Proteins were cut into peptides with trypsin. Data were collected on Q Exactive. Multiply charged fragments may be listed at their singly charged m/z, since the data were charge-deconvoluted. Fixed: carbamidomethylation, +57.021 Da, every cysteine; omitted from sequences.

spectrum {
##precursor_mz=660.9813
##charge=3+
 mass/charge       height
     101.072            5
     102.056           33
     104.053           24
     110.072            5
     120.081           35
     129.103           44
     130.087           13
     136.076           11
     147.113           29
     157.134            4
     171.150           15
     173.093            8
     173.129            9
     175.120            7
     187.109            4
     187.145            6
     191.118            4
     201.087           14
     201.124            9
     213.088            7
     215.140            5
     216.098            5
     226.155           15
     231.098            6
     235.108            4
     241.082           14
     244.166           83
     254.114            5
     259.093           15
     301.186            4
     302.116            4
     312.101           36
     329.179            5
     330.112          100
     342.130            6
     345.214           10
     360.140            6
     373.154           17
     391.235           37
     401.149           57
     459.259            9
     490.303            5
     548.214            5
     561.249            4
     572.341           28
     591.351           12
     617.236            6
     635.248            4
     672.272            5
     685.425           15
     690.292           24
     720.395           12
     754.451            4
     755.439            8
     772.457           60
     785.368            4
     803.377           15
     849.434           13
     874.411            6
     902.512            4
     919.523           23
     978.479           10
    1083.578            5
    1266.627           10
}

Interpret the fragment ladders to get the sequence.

The 3+ precursor at m/z 660.9813 corresponds to a neutral mass of 1979.922 Da.

y ions: C-terminus first, starting mass water plus a proton (19.018):
y1 147.113: +128.095 = K
y2 244.166: +97.053 = P
y3 391.235: +147.069 = F
y4 490.303: +99.068 = V
y5 591.351: +101.048 = T
y6 720.395: +129.044 = E
y7 849.434: +129.039 = E
y8 978.479: +129.045 = E
Last y -> MH+ (whole peptide): 1002.45 = an open gap

b series, N-terminal end first, starting from the mass of a proton (1.007):
b? 561.249: +560.242 = an open gap
b? 690.292: +129.043 = E
b? 803.377: +113.085 = L/I
b? 874.411: +71.034 = A

Given the precursor mass, the b ion at 874.411 and the y ion at 978.479 break bonds that are 129.05 apart: E

Putting the steps together: <gap 560.242>ELAEEEETVFPK. This is not a full sequence. Each L may be isoleucine.

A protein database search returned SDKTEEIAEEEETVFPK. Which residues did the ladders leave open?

560.242 Da is SDKTE, whose residues add up to 560.244.
Peptide mass: 1979.921 Da (calculated).

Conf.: 0.99
Fragment annotation:
imm E 102.056
imm F 120.081
y1-H2O 129.103
y1-NH3 130.087
y1 147.113
y2-H2O 226.155
y2 244.166
int. TEE-H2O 342.130
int. TEE 360.140
y3 391.235
y4 490.303
b5 561.249
y5 591.351
b6 690.292
y6 720.395
b7-H2O 785.368
b7 803.377
y7 849.434
b8 874.411
y8 978.479